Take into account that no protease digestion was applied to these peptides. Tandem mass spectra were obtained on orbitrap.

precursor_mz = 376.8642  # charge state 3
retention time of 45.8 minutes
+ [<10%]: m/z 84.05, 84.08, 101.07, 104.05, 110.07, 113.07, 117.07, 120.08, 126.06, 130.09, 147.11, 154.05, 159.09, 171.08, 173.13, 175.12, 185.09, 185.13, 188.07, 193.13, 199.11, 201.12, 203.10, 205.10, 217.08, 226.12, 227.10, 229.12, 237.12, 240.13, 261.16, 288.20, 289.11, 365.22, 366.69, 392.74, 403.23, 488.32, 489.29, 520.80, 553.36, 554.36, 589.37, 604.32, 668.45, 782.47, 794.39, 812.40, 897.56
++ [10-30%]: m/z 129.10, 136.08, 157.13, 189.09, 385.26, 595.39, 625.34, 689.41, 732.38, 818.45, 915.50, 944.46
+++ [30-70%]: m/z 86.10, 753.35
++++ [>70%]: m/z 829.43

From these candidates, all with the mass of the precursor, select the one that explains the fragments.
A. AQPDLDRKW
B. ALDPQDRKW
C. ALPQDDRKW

Candidate B, ALDPQDRKW. Ion matches (b and y): 3 for A, 8 for B and 5 for C.

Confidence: 0.99
Peak labels:
829.43	y6
86.10	imm. L/I
157.13	a2
732.38	y5
944.46	y7
625.34	internal-PQDRK
604.32	y4
84.08	imm. K-NH3
159.09	imm. W
185.13	b2
812.40	y6-NH3
84.05	imm. Q-NH3
489.29	y3
205.10	y1
366.69	y5++
101.07	imm. Q